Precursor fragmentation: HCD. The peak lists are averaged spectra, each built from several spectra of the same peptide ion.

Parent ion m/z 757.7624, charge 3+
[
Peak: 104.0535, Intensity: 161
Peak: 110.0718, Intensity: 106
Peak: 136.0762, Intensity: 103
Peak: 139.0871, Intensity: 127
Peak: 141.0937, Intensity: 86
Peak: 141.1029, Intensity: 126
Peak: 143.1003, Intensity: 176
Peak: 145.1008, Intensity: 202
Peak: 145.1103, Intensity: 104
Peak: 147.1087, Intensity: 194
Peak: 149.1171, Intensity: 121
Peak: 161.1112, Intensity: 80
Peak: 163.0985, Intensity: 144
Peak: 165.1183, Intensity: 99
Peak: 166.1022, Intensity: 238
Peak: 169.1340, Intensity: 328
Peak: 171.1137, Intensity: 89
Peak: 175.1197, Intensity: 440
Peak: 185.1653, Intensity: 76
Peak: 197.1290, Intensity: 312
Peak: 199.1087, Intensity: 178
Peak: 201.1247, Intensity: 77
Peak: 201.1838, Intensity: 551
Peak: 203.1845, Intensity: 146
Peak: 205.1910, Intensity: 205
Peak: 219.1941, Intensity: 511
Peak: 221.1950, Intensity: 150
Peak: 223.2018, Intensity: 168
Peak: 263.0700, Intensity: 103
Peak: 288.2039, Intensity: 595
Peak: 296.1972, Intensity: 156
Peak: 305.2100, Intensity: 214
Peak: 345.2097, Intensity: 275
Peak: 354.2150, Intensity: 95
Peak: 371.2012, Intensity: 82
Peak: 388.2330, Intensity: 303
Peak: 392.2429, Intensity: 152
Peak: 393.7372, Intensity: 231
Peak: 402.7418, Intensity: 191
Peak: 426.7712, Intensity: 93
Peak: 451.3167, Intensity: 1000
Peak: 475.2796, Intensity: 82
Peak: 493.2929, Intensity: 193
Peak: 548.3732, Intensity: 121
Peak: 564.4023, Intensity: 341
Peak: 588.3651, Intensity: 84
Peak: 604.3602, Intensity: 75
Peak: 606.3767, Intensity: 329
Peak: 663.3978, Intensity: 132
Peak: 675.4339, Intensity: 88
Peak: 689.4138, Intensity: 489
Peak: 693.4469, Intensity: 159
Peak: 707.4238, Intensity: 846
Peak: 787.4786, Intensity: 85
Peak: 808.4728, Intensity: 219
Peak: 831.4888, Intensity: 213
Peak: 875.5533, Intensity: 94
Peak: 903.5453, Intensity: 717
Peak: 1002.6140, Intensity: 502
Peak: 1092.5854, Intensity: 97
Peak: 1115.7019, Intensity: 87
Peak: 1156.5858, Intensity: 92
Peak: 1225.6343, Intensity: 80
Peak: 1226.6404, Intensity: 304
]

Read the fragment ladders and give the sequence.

The neutral mass of the precursor (m/z 757.7624, 3+) is 2270.265 Da.

y ladder as read from the C-terminus, with water plus a proton (19.018) as the base:
y1 451.3167: +432.2989 = K(+304.21)
y2 564.4023: +113.0856 = L/I
y3 693.4469: +129.0446 = E
y4 808.4728: +115.0259 = D
y? 1156.5858: +348.1130 = a stretch that the mass alone does not identify
Interval from the last y ion to the full peptide (MH+): 1114.69 = a stretch that the mass alone does not identify

Series: b; read from: N-terminus; start: a proton (1.007):
b1 392.2429: +391.2356 = S with the terminal +304.21
b2 493.2929: +101.0500 = T
b3 606.3767: +113.0838 = L/I
b4 707.4238: +101.0471 = T
b6 903.5453: +196.1215 = maybe P + V; order not shown
b7 1002.6140: +99.0687 = V
b8 1115.7019: +113.0879 = L/I

Combined: (itraq8)-STLT[196.1215]VL[348.1130]DELK(itraq8). These steps give only the mass of each gap. L stands for leucine or isoleucine, which have the same mass.

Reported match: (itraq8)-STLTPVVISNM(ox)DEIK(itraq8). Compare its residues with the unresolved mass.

The gap of 196.1215 is PV, calculated 196.121.
The gap of 348.1130 is SNM(ox), calculated 348.110.
Its calculated mass is 2270.265 Da, and the precursor gives 2270.265.

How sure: very strong
Fragment assignments:
104.0535  imm. M
296.1972  PVV internal
305.2100  whole tag
392.2429  b1
451.3167  y1
475.2796  b2-H2O
493.2929  b2
564.4023  y2
588.3651  b3-H2O
606.3767  b3
675.4339  y3-H2O
689.4138  b4-H2O
693.4469  y3
707.4238  b4
808.4728  y4
875.5533  a6
903.5453  b6
1002.6140  b7
1092.5854  y7-CH4SO
1115.7019  b8
1156.5858  y7